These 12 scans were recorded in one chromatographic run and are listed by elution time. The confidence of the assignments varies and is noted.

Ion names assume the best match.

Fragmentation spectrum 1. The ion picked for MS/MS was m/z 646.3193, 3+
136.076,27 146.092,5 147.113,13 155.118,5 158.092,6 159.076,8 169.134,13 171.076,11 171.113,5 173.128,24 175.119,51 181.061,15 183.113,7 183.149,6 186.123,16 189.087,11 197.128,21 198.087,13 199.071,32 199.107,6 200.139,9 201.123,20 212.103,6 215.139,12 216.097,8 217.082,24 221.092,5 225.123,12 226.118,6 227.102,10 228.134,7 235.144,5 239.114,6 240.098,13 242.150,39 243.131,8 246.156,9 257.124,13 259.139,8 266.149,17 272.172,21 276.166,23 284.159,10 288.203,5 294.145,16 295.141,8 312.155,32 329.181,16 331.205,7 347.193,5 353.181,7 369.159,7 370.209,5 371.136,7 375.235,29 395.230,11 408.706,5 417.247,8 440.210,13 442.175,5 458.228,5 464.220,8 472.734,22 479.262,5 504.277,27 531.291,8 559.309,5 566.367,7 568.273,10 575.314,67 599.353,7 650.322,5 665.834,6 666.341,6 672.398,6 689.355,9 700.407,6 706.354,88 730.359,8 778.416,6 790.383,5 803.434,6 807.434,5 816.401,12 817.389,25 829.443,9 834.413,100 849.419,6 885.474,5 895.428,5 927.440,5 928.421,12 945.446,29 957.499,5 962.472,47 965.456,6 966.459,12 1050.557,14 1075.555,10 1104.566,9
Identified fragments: {"y(1)": 175.119, "y(3)": 331.205, "y(5)": 531.291, "y(5)++": 266.149, "y(9)": 895.428, "y(10)": 966.459, "b(1)": 159.076, "b(2)": 216.097, "b(3)": 329.181, "y(1)-NH3": 158.092, "y(8)-H2O": 790.383, "b(2)-H2O": 198.087, "Y immonium": 136.076}
Best hit: [Carbamidomethyl]-TGLTPLMEAASGGYAEVGR 0.40; else another sequence or form 0.60

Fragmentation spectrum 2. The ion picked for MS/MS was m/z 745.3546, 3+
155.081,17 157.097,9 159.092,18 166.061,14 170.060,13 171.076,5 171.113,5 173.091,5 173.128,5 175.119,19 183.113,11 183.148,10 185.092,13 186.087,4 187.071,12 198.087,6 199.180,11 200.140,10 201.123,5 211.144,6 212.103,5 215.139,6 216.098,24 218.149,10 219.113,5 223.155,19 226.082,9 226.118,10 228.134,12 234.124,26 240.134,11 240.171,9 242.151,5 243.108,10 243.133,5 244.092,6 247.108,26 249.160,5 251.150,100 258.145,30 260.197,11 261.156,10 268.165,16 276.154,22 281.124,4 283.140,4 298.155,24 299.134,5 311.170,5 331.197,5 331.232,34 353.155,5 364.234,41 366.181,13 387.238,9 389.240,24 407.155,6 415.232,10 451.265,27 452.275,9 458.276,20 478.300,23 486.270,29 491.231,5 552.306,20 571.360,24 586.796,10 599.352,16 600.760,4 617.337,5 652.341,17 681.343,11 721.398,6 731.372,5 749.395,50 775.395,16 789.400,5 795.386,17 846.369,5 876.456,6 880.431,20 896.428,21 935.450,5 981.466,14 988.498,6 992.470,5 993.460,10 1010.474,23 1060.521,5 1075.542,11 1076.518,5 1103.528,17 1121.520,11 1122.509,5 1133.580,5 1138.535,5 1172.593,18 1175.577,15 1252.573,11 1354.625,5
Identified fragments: {"y(2)": 276.154, "y(3)": 389.240, "y(4)": 552.306, "y(5)": 681.343, "y(6)": 795.386, "y(7)": 896.428, "y(8)": 1010.474, "y(9)": 1138.535, "y(10)": 1252.573, "b(2)": 251.150, "b(3)": 364.234, "b(4)": 451.265, "b(7)": 749.395, "b(8)": 880.431, "b(9)": 981.466, "y(2)-H2O": 258.145, "y(8)-H2O": 992.470, "y(8)-NH3": 993.460, "y(9)-NH3": 1121.520, "b(6)-H2O": 617.337, "b(7)-H2O": 731.372, "a(2)": 223.155, "a(7)": 721.398, "PSN-H2O internal": 281.124, "PSN internal": 299.134, "NEY internal": 407.155}
Best hit: LHISPSNMTNQNTNEYLEK at M+1 0.80; else LHISPSNMTN[Deamidated]QNTNEYLEK 0.05
Protein's organism: Homo sapiens

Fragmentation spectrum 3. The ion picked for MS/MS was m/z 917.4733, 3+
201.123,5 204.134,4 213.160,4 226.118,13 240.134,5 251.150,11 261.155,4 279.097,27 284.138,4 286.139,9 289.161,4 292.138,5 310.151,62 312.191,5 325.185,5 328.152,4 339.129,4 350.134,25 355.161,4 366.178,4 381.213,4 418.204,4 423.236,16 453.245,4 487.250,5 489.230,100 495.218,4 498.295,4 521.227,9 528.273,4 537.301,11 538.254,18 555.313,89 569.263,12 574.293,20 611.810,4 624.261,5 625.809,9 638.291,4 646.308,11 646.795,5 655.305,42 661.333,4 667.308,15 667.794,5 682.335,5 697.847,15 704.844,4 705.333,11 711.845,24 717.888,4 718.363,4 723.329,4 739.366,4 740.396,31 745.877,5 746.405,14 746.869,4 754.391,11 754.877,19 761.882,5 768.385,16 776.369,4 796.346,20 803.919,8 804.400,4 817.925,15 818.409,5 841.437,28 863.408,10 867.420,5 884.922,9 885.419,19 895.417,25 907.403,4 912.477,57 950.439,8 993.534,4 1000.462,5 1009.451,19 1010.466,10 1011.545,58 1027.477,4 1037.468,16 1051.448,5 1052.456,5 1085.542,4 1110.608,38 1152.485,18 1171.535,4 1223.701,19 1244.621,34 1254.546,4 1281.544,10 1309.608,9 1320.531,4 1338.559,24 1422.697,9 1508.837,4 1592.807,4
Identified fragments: no ion series assigned
Best hit: no confident match

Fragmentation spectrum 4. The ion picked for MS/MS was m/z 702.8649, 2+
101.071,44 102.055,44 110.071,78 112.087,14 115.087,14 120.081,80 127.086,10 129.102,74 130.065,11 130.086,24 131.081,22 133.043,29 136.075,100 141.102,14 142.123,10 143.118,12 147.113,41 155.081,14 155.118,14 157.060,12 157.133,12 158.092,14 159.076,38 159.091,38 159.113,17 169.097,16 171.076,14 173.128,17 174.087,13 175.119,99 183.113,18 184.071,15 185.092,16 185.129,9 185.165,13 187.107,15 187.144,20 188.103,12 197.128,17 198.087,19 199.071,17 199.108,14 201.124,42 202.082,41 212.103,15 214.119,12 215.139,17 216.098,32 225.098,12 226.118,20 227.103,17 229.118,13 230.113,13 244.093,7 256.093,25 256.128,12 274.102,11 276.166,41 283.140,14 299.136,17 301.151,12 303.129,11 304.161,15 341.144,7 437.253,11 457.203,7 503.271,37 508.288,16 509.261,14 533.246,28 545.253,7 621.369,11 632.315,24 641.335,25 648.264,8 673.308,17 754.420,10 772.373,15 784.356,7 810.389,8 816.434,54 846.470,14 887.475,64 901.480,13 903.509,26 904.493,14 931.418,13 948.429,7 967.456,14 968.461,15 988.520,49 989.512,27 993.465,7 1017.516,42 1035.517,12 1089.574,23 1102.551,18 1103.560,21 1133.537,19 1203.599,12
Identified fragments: {"y(1)": 175.119, "y(3)": 437.253, "y(4)": 508.288, "y(5)": 621.369, "y(7)": 846.470, "y(8)": 903.509, "y(10)": 1133.537, "b(2)": 159.076, "b(8)": 784.356, "b(10)": 968.461, "y(1)-NH3": 158.092, "a(2)": 131.081, "Q immonium": 101.071, "R-NH3 immonium": 112.087, "Y immonium": 136.075}
Best hit: SALDN[Deamidated]GPQIAYVR 0.50; else SALDNGPQIAYVR at M+1 0.35; else another sequence or form 0.15
Protein's organism: Homo sapiens

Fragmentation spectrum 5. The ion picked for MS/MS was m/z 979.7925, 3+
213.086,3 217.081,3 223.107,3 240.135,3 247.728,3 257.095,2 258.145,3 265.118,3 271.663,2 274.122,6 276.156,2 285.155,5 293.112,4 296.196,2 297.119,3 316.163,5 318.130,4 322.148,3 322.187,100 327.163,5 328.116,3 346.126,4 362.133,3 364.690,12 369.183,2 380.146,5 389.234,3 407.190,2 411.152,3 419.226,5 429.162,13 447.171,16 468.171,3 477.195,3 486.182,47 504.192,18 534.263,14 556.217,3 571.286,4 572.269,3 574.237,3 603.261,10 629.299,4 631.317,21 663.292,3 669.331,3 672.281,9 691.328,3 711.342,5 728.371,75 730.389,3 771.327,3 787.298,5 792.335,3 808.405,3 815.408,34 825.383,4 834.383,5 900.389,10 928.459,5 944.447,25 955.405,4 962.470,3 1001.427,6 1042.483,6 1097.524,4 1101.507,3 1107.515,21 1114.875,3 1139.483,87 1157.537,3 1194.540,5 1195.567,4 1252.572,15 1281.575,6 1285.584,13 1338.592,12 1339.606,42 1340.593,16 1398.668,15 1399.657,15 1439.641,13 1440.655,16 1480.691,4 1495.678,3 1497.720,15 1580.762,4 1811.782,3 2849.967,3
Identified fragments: {"y(2)": 322.187, "y(4)": 534.263, "y(5)": 631.317, "y(5)++": 316.163, "y(6)": 728.371, "y(6)++": 364.690, "y(7)": 815.408, "y(8)": 944.447, "y(9)": 1107.515, "y(10)": 1194.540, "y(11)": 1281.575, "y(12)": 1338.592, "y(13)": 1439.641, "b(3)": 285.155, "b(8)": 928.459, "b(9)": 1042.483, "b(11)": 1285.584, "b(12)": 1398.668, "b(13)": 1497.720, "y(6)-NH3": 711.342, "b(12)-NH3++": 691.328, "b(13)-NH3": 1480.691, "b(14)-H2O": 1580.762, "PD internal": 213.086, "ES internal": 217.081, "VTG-H2O internal": 240.135, "VTG internal": 258.145, "YE-CO internal": 265.118, "YE internal": 293.112, "SYE-H2O internal": 362.133, "SYE internal": 380.146, "PPPD internal": 407.190, "YESP internal": 477.195, "y(12) M+1": 1339.606, "y(13) M+1": 1440.655}
Best hit: GQVTLYEHNNELVTGSSYESPPPDFR at M+1 0.90
Theoretical neutral mass: 2935.3624 Da
Protein's organism: Homo sapiens

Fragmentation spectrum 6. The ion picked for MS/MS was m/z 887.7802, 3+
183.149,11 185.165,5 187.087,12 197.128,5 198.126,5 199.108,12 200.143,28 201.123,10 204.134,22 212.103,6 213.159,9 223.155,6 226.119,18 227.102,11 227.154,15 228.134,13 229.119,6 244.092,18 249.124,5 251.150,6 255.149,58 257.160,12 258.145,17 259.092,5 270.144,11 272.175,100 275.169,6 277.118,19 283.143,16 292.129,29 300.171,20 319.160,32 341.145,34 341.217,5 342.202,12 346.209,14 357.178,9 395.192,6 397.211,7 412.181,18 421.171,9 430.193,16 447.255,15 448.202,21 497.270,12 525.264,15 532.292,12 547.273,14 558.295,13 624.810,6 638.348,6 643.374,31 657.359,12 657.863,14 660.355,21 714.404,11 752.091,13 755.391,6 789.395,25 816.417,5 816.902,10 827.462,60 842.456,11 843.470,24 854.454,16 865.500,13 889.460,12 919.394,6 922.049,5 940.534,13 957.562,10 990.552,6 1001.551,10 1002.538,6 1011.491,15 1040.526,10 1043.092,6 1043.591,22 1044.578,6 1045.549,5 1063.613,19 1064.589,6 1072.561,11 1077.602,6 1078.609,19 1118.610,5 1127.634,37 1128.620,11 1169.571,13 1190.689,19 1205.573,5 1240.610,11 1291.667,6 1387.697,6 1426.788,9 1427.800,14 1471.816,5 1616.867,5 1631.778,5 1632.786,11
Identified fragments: {"y(2)": 204.134, "y(3)": 319.160, "y(4)": 448.202, "y(5)": 547.273, "y(6)": 660.355, "y(7)": 789.395, "y(9)": 1001.551, "y(13)": 1387.697, "y(20)++": 1072.561, "b(3)": 292.129, "b(4)": 421.171, "y(4)-H2O": 430.193}
Best hit: SGFEPASLKEEVGEEAIVELVEN[Deamidated]GK 0.90
Theoretical neutral mass: 2660.3069 Da
Protein's organism: Homo sapiens

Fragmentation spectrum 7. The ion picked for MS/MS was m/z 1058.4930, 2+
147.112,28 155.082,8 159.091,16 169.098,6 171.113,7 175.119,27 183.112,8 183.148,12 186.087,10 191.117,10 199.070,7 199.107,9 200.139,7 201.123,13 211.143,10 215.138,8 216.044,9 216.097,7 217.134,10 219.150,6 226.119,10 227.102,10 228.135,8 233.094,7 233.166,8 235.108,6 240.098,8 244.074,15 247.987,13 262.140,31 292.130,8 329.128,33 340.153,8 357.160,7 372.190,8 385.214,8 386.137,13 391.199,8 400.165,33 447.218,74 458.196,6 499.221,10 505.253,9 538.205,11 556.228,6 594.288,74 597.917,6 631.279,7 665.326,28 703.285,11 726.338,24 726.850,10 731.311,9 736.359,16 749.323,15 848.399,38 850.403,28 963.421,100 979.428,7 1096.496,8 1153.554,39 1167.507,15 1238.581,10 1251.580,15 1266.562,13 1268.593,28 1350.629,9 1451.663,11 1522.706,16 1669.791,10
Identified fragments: {"y(1)": 147.112, "y(2)": 262.140, "y(4)": 447.218, "y(5)": 594.288, "y(6)": 665.326, "y(7)": 736.359, "y(8)": 850.403, "y(11)": 1153.554, "b(9)": 963.421, "b(11)": 1167.507, "b(12)": 1266.562, "b(14)": 1451.663, "b(15)": 1522.706, "b(16)": 1669.791, "y(3)-H2O": 372.190, "b(2)-H2O": 244.074, "b(3)-H2O": 357.160, "b(7)-H2O": 749.323, "b(8)-H2O": 848.399, "a(12)": 1238.581, "NA internal": 186.087, "NL-CO internal": 200.139, "NL internal": 228.135, "SF internal": 235.108}
Best hit: M[Oxidation]NLASSFVN[Ammonia-loss]GFVNAAFGQDK 0.40; else another sequence or form 0.60

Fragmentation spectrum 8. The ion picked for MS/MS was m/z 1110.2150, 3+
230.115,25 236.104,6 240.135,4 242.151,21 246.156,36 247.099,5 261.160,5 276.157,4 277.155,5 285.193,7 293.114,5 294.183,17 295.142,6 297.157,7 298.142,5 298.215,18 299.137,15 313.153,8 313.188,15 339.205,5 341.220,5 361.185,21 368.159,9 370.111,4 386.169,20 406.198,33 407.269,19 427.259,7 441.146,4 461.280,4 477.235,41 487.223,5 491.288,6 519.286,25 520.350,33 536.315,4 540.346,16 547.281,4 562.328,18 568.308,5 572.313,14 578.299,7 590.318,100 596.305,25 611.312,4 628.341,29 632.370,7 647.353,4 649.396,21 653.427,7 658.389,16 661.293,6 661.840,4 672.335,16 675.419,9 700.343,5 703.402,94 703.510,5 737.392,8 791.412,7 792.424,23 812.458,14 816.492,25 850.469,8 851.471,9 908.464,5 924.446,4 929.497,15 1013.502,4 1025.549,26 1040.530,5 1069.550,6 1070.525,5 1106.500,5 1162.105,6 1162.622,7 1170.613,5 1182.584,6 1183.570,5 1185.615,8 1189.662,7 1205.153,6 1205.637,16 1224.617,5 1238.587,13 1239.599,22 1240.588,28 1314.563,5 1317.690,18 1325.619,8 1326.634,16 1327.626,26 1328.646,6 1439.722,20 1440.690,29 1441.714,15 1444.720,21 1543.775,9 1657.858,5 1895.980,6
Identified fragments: {"y(2)": 294.183, "y(3)": 407.269, "y(4)": 536.315, "y(6)": 737.392, "y(10)++": 590.318, "y(14)++": 791.412, "y(23)++": 1224.617, "y(2)-NH3": 277.155, "y(4)-NH3": 519.286, "y(10)-NH3": 1162.622, "b(13)-NH3++": 700.343}
Best hit: SLHLEKN[Deamidated]GNHTPSSSVGSSVEISLENSELFK at M+1 0.50; else SLHLEKNGN[Deamidated]HTPSSSVGSSVEISLENSELFK at M+1 0.05; else another sequence or form 0.45

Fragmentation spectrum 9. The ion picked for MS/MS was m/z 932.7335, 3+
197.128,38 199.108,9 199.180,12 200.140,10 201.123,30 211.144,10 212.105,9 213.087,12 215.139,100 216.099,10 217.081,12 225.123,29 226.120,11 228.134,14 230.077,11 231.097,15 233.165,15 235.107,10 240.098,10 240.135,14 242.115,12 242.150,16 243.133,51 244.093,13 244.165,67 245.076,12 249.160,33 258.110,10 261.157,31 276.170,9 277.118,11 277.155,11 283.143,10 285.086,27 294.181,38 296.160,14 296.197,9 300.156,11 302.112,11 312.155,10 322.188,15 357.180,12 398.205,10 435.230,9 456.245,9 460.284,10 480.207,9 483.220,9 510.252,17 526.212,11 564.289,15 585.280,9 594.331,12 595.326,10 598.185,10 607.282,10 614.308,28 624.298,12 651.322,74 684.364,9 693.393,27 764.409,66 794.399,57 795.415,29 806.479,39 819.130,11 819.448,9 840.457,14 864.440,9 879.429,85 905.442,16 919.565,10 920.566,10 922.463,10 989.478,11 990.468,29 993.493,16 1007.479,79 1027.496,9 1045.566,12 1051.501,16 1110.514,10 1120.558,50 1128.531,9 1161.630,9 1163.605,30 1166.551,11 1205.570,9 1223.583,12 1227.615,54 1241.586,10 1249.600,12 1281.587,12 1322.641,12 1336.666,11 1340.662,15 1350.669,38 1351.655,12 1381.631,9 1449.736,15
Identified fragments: {"y(2)": 294.181, "y(4)": 510.252, "y(5)": 624.298, "y(7)": 794.399, "y(8)": 922.463, "y(9)": 1051.501, "y(10)": 1166.551, "y(12)": 1381.631, "b(2)": 302.112, "y(2)-H2O": 276.170, "y(2)-NH3": 277.155, "y(5)-NH3": 607.282, "y(8)-NH3": 905.442}
Best hit: WDEDSFYGLWDTNDEQGLNSEFK at M+1 0.90
Theoretical neutral mass: 2794.1671 Da
Protein's organism: Homo sapiens

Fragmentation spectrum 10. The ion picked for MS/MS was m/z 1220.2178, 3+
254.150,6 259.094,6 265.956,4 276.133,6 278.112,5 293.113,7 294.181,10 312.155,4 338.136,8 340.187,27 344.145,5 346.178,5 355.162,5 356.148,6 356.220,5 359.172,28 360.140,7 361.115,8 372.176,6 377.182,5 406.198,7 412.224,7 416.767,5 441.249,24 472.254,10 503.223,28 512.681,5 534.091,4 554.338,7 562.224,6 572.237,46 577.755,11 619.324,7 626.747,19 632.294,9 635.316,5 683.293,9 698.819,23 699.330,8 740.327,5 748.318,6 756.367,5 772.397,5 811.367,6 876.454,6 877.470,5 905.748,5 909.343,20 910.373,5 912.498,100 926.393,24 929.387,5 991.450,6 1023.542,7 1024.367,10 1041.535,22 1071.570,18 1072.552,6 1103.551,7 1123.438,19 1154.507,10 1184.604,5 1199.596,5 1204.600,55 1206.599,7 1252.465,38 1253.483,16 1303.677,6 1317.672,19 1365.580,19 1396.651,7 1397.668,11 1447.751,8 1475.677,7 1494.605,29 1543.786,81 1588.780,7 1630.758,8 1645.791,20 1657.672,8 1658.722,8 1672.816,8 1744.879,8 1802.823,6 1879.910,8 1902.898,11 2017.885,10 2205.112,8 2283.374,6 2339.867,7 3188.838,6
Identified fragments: {"y(2)": 294.181, "y(3)": 441.249, "y(4)": 554.338, "y(7)": 912.498, "y(8)": 1041.535, "y(9)": 1204.600, "y(10)": 1317.672, "y(12)": 1543.786, "y(12)++": 772.397, "y(13)": 1672.816, "y(15)": 1902.898, "b(5)": 503.223, "b(9)": 909.343, "b(10)": 1024.367, "b(10)++": 512.681, "b(11)": 1123.438, "b(11)++": 562.224, "b(12)": 1252.465, "b(12)++": 626.747, "b(13)": 1365.580, "b(13)++": 683.293, "b(14)": 1494.605, "b(15)": 1657.672, "b(17)++": 929.387, "y(8)-H2O": 1023.542, "y(28)-H3PO4++": 1630.758, "b(6)-H3PO4": 572.237, "b(8)-H3PO4": 740.327, "b(9)-H3PO4": 811.367, "b(10)-H3PO4": 926.393, "b(12)-H3PO4": 1154.507, "b(12)-H3PO4++": 577.755, "b(14)-H3PO4": 1396.651, "b(14)-H3PO4++": 698.819, "b(19)-H3PO4": 2017.885, "EE internal": 259.094, "EY internal": 293.113, "PEI internal": 340.187, "DVE internal": 344.145, "PAAD internal": 355.162, "PNF internal": 359.172, "TEE internal": 360.140, "EIE internal": 372.176, "IEY internal": 406.198, "PNFI internal": 472.254, "PNFIF internal": 619.324, "PEIYE internal": 632.294}
Best hit: SRGSDS[Phospho]PAADVEIEYVTEEPEIYEPNFIFFK 0.95
Theoretical neutral mass: 3657.6440 Da
Protein's organism: Homo sapiens

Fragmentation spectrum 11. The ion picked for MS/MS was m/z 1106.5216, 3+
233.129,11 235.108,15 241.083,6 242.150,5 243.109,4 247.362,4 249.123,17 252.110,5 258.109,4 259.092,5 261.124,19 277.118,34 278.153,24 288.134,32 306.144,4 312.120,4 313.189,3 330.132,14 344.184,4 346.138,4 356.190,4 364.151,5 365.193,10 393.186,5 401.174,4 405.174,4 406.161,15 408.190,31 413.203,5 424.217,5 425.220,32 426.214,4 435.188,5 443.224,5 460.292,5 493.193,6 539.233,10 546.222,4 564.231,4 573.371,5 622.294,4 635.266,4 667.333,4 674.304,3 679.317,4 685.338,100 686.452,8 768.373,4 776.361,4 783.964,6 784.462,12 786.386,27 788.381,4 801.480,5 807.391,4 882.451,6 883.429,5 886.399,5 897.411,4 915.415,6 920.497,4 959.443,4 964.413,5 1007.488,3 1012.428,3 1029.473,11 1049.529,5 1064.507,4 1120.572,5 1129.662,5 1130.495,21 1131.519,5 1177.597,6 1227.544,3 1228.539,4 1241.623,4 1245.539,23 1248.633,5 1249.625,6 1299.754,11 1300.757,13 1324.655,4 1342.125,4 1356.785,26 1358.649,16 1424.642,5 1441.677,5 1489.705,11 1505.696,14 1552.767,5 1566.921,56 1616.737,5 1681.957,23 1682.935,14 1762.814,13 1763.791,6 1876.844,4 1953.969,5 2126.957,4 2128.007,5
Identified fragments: {"y(2)": 278.153, "y(3)": 425.220, "y(5)": 685.338, "y(6)": 786.386, "y(7)": 915.415, "y(8)": 1029.473, "y(10)": 1245.539, "y(11)": 1358.649, "y(12)": 1505.696, "y(14)": 1762.814, "y(17)": 2126.957, "b(3)": 306.144, "b(4)": 435.188, "b(5)": 564.231, "b(6)": 635.266, "b(9)": 964.413, "b(13)": 1441.677, "y(2)-NH3": 261.124, "y(3)-NH3": 408.190, "y(6)-H2O": 768.373, "y(7)-H2O": 897.411, "y(8)-NH3": 1012.428, "y(10)-H2O": 1227.544, "y(10)-NH3": 1228.539, "y(13)-NH3": 1616.737, "b(3)-H2O": 288.134, "b(5)-H2O": 546.222, "b(13)-NH3": 1424.642, "SF internal": 235.108, "EE-H2O internal": 241.083, "QL internal": 242.150, "NQ internal": 243.109, "FE-CO internal": 249.123, "NH internal": 252.110, "EQ internal": 258.109, "EE internal": 259.092, "FE internal": 277.118, "EEA-H2O internal": 312.120, "EEA internal": 330.132, "SFE-H2O internal": 346.138, "NQL internal": 356.190, "SFE internal": 364.151, "INH internal": 365.193, "EQF internal": 405.174, "FEE internal": 406.161, "SNQL internal": 443.224, "SFEE internal": 493.193, "PYFM internal": 539.233}
Best hit: ASFEEASNQLINHIEQFLDTNETPYFMK at M+1 0.80; else another sequence or form 0.20

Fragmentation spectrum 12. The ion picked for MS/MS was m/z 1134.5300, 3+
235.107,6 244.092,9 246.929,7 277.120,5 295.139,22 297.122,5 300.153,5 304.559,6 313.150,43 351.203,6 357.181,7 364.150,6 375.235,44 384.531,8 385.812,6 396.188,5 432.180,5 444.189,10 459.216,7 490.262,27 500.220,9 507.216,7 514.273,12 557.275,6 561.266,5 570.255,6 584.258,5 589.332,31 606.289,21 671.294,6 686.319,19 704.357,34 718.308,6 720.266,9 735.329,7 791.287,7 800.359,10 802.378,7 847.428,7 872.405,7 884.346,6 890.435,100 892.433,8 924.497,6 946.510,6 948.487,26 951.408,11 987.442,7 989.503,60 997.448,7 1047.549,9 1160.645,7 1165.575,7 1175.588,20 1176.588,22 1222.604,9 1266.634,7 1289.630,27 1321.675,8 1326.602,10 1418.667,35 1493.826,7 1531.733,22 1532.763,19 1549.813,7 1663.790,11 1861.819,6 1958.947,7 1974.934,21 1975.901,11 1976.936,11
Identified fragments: {"y(3)": 375.235, "y(4)": 490.262, "y(5)": 589.332, "y(6)": 704.357, "y(7)": 890.435, "y(8)": 989.503, "y(9)": 1175.588, "y(10)": 1289.630, "y(11)": 1418.667, "y(16)": 1974.934, "b(2)": 235.107, "b(5)": 507.216, "b(6)": 606.289, "b(7)": 735.329, "b(9)": 951.408, "b(7)-NH3": 718.308, "EN internal": 244.092, "PSQ-H2O internal": 295.139, "PSQ internal": 313.150, "TDF internal": 364.150, "PSQM internal": 444.189, "PSQML internal": 557.275, "PSQMLE internal": 686.319, "y(9) M+1": 1176.588}
Best hit: FSGTNVETDFVEVPSQMLENWVWDVDSLR at M+2 0.95
Theoretical neutral mass: 3398.5765 Da
Protein's organism: Homo sapiens

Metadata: Species sampled: Homo sapiens. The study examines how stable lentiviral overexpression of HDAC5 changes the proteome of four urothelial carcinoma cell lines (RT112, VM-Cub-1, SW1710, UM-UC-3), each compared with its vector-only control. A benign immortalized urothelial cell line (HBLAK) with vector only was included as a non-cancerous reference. Experimental condition: strain: VM-CUB-1; material: cultured cells; genotype: HDAC5 overexpression (lentiviral); health: urothelial carcinoma; medium: DMEM GlutaMAX with 10% fetal calf serum. The peptides come from proteins digested with trypsin. Fragmentation by HCD; spectra measured on Q Exactive.